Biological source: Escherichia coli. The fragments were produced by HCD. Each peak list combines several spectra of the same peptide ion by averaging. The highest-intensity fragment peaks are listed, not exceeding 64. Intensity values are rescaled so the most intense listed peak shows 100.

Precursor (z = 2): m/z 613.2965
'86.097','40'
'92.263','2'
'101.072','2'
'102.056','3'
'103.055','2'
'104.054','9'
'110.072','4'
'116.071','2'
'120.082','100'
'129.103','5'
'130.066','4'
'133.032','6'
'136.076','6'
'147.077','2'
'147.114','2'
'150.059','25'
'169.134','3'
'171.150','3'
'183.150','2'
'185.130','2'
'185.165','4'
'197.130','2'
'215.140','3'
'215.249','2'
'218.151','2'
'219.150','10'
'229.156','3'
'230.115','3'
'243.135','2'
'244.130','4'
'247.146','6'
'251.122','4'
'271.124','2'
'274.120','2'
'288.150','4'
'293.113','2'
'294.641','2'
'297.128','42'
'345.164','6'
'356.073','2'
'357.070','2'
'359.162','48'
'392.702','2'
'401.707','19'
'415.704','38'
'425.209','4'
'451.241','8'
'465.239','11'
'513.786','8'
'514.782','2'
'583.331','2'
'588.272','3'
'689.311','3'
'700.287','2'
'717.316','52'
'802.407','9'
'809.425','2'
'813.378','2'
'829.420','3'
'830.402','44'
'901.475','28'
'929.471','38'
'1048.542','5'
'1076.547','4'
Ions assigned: 86.097 [Imm-L/I]; 102.056 [Imm-E]; 104.054 [Imm-M]; 110.072 [Imm-H]; 120.082 [Imm-F]; 136.076 [Imm-Y]; 150.059 [y1]; 215.140 [internal-EI-CO]; 219.150 [internal-VF-CO]; 243.135 [internal-EI]; 247.146 [internal-VF]; 271.124 [b2-NH3]; 288.150 [b2]; 293.113 [internal-YE]; 294.641 [b4^2+]; 297.128 [y2]; 359.162 [b5^2+]; 415.704 [b6^2+]; 425.209 [b3]; 465.239 [b7^2+]; 588.272 [b4]; 700.287 [b5-NH3]; 717.316 [b5]; 802.407 [a6]; 813.378 [b6-NH3]; 830.402 [b6]; 901.475 [a7]; 929.471 [b7]; 1048.542 [a8]; 1076.547 [b8]
ID: MRHYEIVFM 0.99
PTMs: none | Elemental formula: C56H84N14O13S2 | Matched intensity: 82% | Bond coverage: 7 of 8 | Protein match: Small ribosomal subunit protein bS6 (rpsF, P02358)